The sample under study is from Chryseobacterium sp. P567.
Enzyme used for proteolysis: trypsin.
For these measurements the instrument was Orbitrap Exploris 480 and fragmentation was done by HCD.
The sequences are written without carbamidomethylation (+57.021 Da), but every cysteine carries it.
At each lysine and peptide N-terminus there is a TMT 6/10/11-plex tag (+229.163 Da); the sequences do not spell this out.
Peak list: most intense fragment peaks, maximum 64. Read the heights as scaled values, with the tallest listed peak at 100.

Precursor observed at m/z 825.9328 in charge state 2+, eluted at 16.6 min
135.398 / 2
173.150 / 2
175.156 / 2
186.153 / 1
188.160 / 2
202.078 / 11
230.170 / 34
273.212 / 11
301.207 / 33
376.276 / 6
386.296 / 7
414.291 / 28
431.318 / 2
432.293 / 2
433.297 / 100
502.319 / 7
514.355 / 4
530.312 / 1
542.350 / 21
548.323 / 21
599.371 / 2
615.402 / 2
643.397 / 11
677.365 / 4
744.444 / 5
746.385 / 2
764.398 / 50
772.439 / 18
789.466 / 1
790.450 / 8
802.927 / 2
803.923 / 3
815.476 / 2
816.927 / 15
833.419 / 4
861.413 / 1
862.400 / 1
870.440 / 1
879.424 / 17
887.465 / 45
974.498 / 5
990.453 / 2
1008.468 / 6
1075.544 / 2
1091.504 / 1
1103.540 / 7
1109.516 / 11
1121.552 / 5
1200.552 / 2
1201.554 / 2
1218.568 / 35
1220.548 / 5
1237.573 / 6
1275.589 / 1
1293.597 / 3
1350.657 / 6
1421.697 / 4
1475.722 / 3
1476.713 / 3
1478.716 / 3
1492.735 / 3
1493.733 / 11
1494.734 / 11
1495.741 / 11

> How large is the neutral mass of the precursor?
Neutral mass: 1649.851 Da; formula: (m/z − 1.00728) × 2.

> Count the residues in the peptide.
The peptide is 11 residues long.

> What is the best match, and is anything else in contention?
AIQTEN(deam)SEN(deam)GK, near certain, 99%

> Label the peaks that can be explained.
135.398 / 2 unassigned
173.150 / 2 unassigned
175.156 / 2 unassigned
186.153 / 1 unassigned
188.160 / 2 unassigned
202.078 / 11 unassigned
230.170 / 34 tag ion
273.212 / 11 a1
301.207 / 33 b1
376.276 / 6 y1
386.296 / 7 a2
414.291 / 28 b2
431.318 / 2 unassigned
432.293 / 2 unassigned
433.297 / 100 y2
502.319 / 7 unassigned
514.355 / 4 a3
530.312 / 1 y3-H2O
542.350 / 21 b3
548.323 / 21 y3
599.371 / 2 unassigned
615.402 / 2 a4
643.397 / 11 b4
677.365 / 4 y4
744.444 / 5 a5
746.385 / 2 y5-H2O
764.398 / 50 y5
772.439 / 18 b5
789.466 / 1 unassigned
790.450 / 8 unassigned
802.927 / 2 unassigned
803.923 / 3 unassigned
815.476 / 2 unassigned
816.927 / 15 prec-H2O²⁺
833.419 / 4 unassigned
861.413 / 1 y6-H2O
862.400 / 1 y6-NH3
870.440 / 1 b6-NH3
879.424 / 17 y6
887.465 / 45 b6
974.498 / 5 b7
990.453 / 2 y7-H2O
1008.468 / 6 y7
1075.544 / 2 a8
1091.504 / 1 y8-H2O
1103.540 / 7 b8
1109.516 / 11 y8
1121.552 / 5 unassigned
1200.552 / 2 b9-H2O
1201.554 / 2 unassigned
1218.568 / 35 b9
1220.548 / 5 y9-NH3
1237.573 / 6 y9
1275.589 / 1 b10
1293.597 / 3 unassigned
1350.657 / 6 y10
1421.697 / 4 unassigned
1475.722 / 3 unassigned
1476.713 / 3 unassigned
1478.716 / 3 unassigned
1492.735 / 3 unassigned
1493.733 / 11 unassigned
1494.734 / 11 unassigned
1495.741 / 11 unassigned

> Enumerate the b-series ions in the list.
b1, b2, b3, b4, b5, b6, b7, b8, b9 and b10.

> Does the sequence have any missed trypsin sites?
Count: 0.